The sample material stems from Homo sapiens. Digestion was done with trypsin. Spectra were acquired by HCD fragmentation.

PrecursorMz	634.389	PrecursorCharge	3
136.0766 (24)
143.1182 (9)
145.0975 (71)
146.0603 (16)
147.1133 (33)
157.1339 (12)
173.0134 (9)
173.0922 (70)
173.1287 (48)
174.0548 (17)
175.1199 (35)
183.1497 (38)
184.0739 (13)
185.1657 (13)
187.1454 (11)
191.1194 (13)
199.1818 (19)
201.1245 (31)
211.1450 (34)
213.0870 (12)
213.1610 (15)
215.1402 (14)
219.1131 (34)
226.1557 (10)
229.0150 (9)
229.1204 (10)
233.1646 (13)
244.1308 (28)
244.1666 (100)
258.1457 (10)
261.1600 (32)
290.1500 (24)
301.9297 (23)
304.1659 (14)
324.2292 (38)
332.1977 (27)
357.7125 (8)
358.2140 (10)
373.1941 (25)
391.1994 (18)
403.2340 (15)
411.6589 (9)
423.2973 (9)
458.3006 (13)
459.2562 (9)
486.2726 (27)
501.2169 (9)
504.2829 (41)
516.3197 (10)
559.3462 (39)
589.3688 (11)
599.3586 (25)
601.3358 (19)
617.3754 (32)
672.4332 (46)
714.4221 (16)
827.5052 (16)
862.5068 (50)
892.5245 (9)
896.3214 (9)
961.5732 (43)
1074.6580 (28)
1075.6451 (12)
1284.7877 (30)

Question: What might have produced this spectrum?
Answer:
* TAAFLIPLLVW[Trp->Kynurenin]ITTLPK (fairly confident)

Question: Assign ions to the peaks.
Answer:
145.10  a2
147.11  y1
173.09  b2
183.15  int. IP-CO
185.17  int. LV-CO
187.15  int. IT-CO
191.12  int. AF-CO
211.15  int. IP
213.16  int. LV
215.14  int. IT
219.11  int. AF
226.16  y2-H2O
233.16  int. FL-CO
244.13  b3
244.17  y2
261.16  int. FL
290.15  int. VW[Trp->Kynurenin]
304.17  int. W[Trp->Kynurenin]I
324.23  int. LIP
332.20  int. AFL
391.20  b4
403.23  int. LVW[Trp->Kynurenin]
423.30  int. PLLV
458.30  y4
486.27  b5-H2O
504.28  b5
516.32  int. LLVW[Trp->Kynurenin]
559.35  y5
589.37  a6
599.36  b6-H2O
617.38  b6
672.43  y6
714.42  b7
827.51  b8
862.51  y7
961.57  y8
1074.66  y9
1284.79  y11

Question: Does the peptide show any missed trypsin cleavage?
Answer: It has none.

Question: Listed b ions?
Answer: b2, b3, b4, b5, b6, b7 and b8.